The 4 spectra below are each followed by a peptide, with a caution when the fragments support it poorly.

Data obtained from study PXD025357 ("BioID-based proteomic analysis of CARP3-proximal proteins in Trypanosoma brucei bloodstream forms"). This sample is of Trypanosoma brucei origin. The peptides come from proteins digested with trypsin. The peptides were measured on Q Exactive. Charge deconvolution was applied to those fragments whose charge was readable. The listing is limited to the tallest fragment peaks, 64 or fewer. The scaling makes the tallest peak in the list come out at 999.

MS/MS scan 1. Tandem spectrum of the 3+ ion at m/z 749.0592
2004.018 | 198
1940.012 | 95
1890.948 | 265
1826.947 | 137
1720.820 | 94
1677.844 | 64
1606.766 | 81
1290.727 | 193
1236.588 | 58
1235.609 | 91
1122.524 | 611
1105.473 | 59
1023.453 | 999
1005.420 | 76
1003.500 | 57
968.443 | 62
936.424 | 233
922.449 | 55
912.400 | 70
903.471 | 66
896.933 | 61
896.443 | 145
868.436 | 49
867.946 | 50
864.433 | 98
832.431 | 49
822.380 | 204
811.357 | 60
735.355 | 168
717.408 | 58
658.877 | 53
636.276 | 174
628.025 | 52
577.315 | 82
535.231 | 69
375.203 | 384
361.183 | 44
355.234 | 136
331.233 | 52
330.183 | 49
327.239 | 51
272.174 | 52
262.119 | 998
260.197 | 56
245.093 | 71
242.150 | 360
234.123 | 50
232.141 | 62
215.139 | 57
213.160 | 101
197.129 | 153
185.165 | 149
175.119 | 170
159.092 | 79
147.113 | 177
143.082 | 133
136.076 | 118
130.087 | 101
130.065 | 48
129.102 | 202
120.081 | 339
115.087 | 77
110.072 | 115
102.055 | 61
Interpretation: AAVIVANHYAM(+15.99)K(+57.02)ADSGLEALK
P(correct): 0.75
Other contenders: AAVIVANH(+57.02)YAM(+15.99)KADSGLEALK (0.10)
Peak identities (first sequence):
2004.018 | 198 y18
1940.012 | 95 y18-CH4SO
1890.948 | 265 y17
1826.947 | 137 y17-CH4SO
1720.820 | 94 y15
1677.844 | 64 ?
1606.766 | 81 y14
1290.727 | 193 ?
1236.588 | 58 ?
1235.609 | 91 y11
1122.524 | 611 ?
1105.473 | 59 ?
1023.453 | 999 ?
1005.420 | 76 ?
1003.500 | 57 ?
968.443 | 62 ?
936.424 | 233 ?
922.449 | 55 ?
912.400 | 70 ?
903.471 | 66 y9
896.933 | 61 ?
896.443 | 145 y16++
868.436 | 49 ?
867.946 | 50 ?
864.433 | 98 y16-CH4SO++
832.431 | 49 y8
822.380 | 204 ?
811.357 | 60 ?
735.355 | 168 y13++
717.408 | 58 y7
658.877 | 53 ?
636.276 | 174 ?
628.025 | 52 ?
577.315 | 82 ?
535.231 | 69 ?
375.203 | 384 ?
361.183 | 44 ?
355.234 | 136 b4
331.233 | 52 y3
330.183 | 49 ?
327.239 | 51 a4
272.174 | 52 ?
262.119 | 998 ?
260.197 | 56 y2
245.093 | 71 ?
242.150 | 360 b3
234.123 | 50 ?
232.141 | 62 ?
215.139 | 57 ?
213.160 | 101 ?
197.129 | 153 ?
185.165 | 149 ?
175.119 | 170 ?
159.092 | 79 ?
147.113 | 177 y1
143.082 | 133 b2
136.076 | 118 imm(Y)
130.087 | 101 y1-NH3
130.065 | 48 ?
129.102 | 202 y1-H2O
120.081 | 339 ?
115.087 | 77 a2
110.072 | 115 imm(H)
102.055 | 61 imm(E)

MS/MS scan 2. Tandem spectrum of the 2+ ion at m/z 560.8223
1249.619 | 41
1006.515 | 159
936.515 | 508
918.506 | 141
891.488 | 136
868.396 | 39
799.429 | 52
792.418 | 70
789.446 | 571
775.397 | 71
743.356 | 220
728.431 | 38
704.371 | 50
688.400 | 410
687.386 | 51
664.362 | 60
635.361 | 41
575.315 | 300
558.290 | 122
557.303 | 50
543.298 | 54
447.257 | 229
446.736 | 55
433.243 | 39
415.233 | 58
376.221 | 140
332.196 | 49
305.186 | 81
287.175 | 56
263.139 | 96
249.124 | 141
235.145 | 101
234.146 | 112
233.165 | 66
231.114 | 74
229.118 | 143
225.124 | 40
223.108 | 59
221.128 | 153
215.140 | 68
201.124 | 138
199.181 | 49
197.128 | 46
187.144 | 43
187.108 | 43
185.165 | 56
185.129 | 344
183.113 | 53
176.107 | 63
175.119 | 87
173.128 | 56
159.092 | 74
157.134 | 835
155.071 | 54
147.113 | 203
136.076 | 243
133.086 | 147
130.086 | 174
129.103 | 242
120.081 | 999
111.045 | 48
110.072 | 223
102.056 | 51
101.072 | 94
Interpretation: ALFTLQAAASK
P(correct): 0.99
Other contenders: none
Peak identities:
1249.619 | 41 ?
1006.515 | 159 ?
936.515 | 508 y9
918.506 | 141 y9-H2O
891.488 | 136 ?
868.396 | 39 ?
799.429 | 52 b8-NH3
792.418 | 70 ?
789.446 | 571 y8
775.397 | 71 ?
743.356 | 220 ?
728.431 | 38 ?
704.371 | 50 ?
688.400 | 410 y7
687.386 | 51 ?
664.362 | 60 ?
635.361 | 41 ?
575.315 | 300 y6
558.290 | 122 y6-NH3
557.303 | 50 y6-H2O
543.298 | 54 ?
447.257 | 229 y5
446.736 | 55 ?
433.243 | 39 b4
415.233 | 58 b4-H2O
376.221 | 140 y4
332.196 | 49 b3
305.186 | 81 y3
287.175 | 56 y3-H2O
263.139 | 96 ?
249.124 | 141 internal FT
235.145 | 101 ?
234.146 | 112 y2
233.165 | 66 ?
231.114 | 74 internal FT-H2O
229.118 | 143 ?
225.124 | 40 ?
223.108 | 59 ?
221.128 | 153 internal FT-CO
215.140 | 68 internal TL
201.124 | 138 ?
199.181 | 49 ?
197.128 | 46 internal TL-H2O
187.144 | 43 internal TL-CO
187.108 | 43 ?
185.165 | 56 ?
185.129 | 344 b2
183.113 | 53 ?
176.107 | 63 ?
175.119 | 87 ?
173.128 | 56 ?
159.092 | 74 ?
157.134 | 835 a2
155.071 | 54 ?
147.113 | 203 y1
136.076 | 243 ?
133.086 | 147 ?
130.086 | 174 y1-NH3
129.103 | 242 y1-H2O
120.081 | 999 imm(F)
111.045 | 48 ?
110.072 | 223 ?
102.056 | 51 ?
101.072 | 94 imm(Q)

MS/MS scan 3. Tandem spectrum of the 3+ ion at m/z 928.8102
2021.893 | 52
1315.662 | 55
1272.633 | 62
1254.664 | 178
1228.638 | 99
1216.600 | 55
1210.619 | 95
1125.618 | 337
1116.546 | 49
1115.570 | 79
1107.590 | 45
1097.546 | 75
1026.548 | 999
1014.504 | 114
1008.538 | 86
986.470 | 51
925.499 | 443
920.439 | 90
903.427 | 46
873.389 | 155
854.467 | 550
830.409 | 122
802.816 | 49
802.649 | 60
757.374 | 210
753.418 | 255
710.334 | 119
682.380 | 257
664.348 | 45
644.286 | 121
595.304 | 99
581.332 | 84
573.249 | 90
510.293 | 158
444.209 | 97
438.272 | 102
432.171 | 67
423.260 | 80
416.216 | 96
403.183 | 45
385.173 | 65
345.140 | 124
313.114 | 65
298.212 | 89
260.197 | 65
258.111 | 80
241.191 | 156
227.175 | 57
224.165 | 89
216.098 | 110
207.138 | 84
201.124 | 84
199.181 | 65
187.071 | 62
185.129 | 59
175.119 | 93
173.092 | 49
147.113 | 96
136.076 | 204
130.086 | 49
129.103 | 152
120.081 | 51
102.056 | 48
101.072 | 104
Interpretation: ADSGLEALKQ(+0.98)TLSSQEVTATATASYLK
P(correct): 0.90
Other contenders: none
Peak identities:
2021.893 | 52 ?
1315.662 | 55 b13
1272.633 | 62 ?
1254.664 | 178 y12
1228.638 | 99 b12
1216.600 | 55 ?
1210.619 | 95 b12-H2O
1125.618 | 337 y11
1116.546 | 49 ?
1115.570 | 79 b11
1107.590 | 45 y11-H2O
1097.546 | 75 b11-H2O
1026.548 | 999 y10
1014.504 | 114 b10
1008.538 | 86 y10-H2O
986.470 | 51 ?
925.499 | 443 y9
920.439 | 90 ?
903.427 | 46 ?
873.389 | 155 ?
854.467 | 550 y8
830.409 | 122 b16++
802.816 | 49 ?
802.649 | 60 ?
757.374 | 210 b8
753.418 | 255 y7
710.334 | 119 ?
682.380 | 257 y6
664.348 | 45 ?
644.286 | 121 b7
595.304 | 99 ?
581.332 | 84 y5
573.249 | 90 b6
510.293 | 158 y4
444.209 | 97 b5
438.272 | 102 ?
432.171 | 67 internal SSQE
423.260 | 80 y3
416.216 | 96 a5
403.183 | 45 ?
385.173 | 65 ?
345.140 | 124 internal SQE
313.114 | 65 b4-H2O
298.212 | 89 ?
260.197 | 65 y2
258.111 | 80 internal QE
241.191 | 156 ?
227.175 | 57 ?
224.165 | 89 ?
216.098 | 110 internal SQ
207.138 | 84 ?
201.124 | 84 internal LS
199.181 | 65 ?
187.071 | 62 b2
185.129 | 59 internal AL
175.119 | 93 ?
173.092 | 49 internal TA
147.113 | 96 y1
136.076 | 204 imm(Y)
130.086 | 49 y1-NH3
129.103 | 152 y1-H2O
120.081 | 51 ?
102.056 | 48 imm(E)
101.072 | 104 imm(Q)

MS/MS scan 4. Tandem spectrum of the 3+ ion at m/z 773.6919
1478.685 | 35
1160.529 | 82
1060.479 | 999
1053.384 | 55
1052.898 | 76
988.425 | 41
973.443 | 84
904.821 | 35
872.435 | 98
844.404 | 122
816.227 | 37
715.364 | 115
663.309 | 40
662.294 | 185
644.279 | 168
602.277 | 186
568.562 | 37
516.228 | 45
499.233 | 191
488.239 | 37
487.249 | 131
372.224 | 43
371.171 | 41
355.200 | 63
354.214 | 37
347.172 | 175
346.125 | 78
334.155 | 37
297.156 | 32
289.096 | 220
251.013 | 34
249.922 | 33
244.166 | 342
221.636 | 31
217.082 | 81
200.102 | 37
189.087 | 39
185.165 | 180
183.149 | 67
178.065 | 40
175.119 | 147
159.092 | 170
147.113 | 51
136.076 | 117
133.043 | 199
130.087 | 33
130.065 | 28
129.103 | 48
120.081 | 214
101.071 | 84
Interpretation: QAFWQ(+0.98)PLC(+57.02)QVSEELDDQPK
P(correct): 0.90
Other contenders: Q(+0.98)AFWQPLC(+57.02)QVSEELDDQPK (0.05)
Peak identities (first sequence):
1478.685 | 35 ?
1160.529 | 82 b9
1060.479 | 999 y9
1053.384 | 55 ?
1052.898 | 76 ?
988.425 | 41 ?
973.443 | 84 y8
904.821 | 35 ?
872.435 | 98 b7
844.404 | 122 y7
816.227 | 37 ?
715.364 | 115 y6
663.309 | 40 ?
662.294 | 185 b5
644.279 | 168 b5-H2O
602.277 | 186 y5
568.562 | 37 ?
516.228 | 45 b4-NH3
499.233 | 191 internal PLC(+57.02)Q
488.239 | 37 ?
487.249 | 131 y4
372.224 | 43 y3
371.171 | 41 ?
355.200 | 63 y3-NH3
354.214 | 37 y3-H2O
347.172 | 175 b3
346.125 | 78 internal SEE
334.155 | 37 internal FW
297.156 | 32 ?
289.096 | 220 internal C(+57.02)Q
251.013 | 34 ?
249.922 | 33 ?
244.166 | 342 y2
221.636 | 31 ?
217.082 | 81 internal SE
200.102 | 37 b2
189.087 | 39 internal SE-CO
185.165 | 180 ?
183.149 | 67 ?
178.065 | 40 ?
175.119 | 147 ?
159.092 | 170 imm(W)
147.113 | 51 y1
136.076 | 117 ?
133.043 | 199 imm(C(cam))
130.087 | 33 y1-NH3
130.065 | 28 ?
129.103 | 48 y1-H2O
120.081 | 214 imm(F)
101.071 | 84 a1